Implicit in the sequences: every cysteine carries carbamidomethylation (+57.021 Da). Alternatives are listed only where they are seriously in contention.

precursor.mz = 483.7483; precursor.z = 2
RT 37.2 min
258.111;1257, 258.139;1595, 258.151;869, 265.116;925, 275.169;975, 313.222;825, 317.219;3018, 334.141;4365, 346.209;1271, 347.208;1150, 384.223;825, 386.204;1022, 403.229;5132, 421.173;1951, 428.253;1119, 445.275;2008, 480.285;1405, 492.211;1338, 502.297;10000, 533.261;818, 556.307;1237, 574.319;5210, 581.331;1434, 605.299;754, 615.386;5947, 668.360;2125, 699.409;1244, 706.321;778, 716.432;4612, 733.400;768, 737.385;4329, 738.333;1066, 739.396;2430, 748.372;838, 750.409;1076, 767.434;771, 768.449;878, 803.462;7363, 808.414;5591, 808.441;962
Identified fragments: y3 +LGK at 317.219; y4 +Q at 445.275; y5 +E at 574.319; y6 +Y at 737.385; y7 +A at 808.414; y4-NH3 at 428.253; y5-H2O at 556.307; internal YEQ at 421.173; internal AYEQ at 492.211
Interpretation: SAAYEQLGK (confidence 99%)
PTMs: none | Explained intensity: 28% | Bond coverage: 5 of 8 | Source protein: Probable mitochondrial import receptor subunit tom70 (tom70, O14217) | Taxon: Schizosaccharomyces pombe | Neutral mass: 965.482 Da | Residues whose order the peaks leave open: S1-A2, L7-K9
Likely interfering peptide: YSTLVGAQK, charge 2, m/z 483.76; its peaks: y2 at 275.169; y3 at 346.209; y4 at 403.229; y5 at 502.297; y6 at 615.386; y7 at 716.432; y8 at 803.462

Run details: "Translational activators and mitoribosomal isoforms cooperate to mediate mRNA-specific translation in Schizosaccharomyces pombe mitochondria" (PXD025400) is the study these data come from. The sample comes from Schizosaccharomyces pombe 927. Recorded for this sample: material: mitochondria; extract: anti-cMyc immunoprecipitate. Protease: trypsin. Measured on timsTOF Pro.